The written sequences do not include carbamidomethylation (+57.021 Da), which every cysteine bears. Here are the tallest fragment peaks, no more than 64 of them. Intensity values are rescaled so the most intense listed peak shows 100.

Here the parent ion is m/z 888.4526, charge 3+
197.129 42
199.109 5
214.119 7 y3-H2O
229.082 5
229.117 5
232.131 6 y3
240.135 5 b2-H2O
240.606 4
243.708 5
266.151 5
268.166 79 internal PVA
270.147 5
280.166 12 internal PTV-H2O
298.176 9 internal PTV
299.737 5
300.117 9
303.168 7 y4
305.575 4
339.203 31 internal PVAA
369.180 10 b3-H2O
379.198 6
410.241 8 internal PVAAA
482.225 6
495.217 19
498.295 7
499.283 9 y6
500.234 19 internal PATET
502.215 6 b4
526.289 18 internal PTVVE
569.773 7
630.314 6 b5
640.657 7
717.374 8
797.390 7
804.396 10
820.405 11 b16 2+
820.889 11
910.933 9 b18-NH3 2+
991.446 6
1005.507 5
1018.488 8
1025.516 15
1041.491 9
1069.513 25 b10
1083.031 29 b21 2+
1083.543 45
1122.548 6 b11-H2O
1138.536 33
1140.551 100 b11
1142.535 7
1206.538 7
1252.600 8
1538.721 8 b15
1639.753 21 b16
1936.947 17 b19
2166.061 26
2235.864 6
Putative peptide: KEEDKPAEAAAPATETPTVVEPVAAAA (confidence 90%)
PTMs: none
Calculated monoisotopic mass: 2662.3338 Da
Share of listed intensity explained: 56%
Cleavages seen: 10 of 26
Termini: one end was not made by the enzyme
Order not fixed by the main ion series: K1-D4, P6-A10, P12-E15, P17-V19, V20-E21, P22-V23

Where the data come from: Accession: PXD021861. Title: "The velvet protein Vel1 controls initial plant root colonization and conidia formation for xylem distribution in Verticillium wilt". The sample is from Verticillium dahliae JR2. Sample details: strain: JR2; material: mycelium; medium: potato dextrose medium; time: 72 h growth; extract: GFP-Trap affinity pull-down. The proteins were cleaved with trypsin. Spectrometer: Q Exactive HF. These are deconvoluted peaks, so an ion of higher charge, the precursor included, can appear at its 1+ m/z.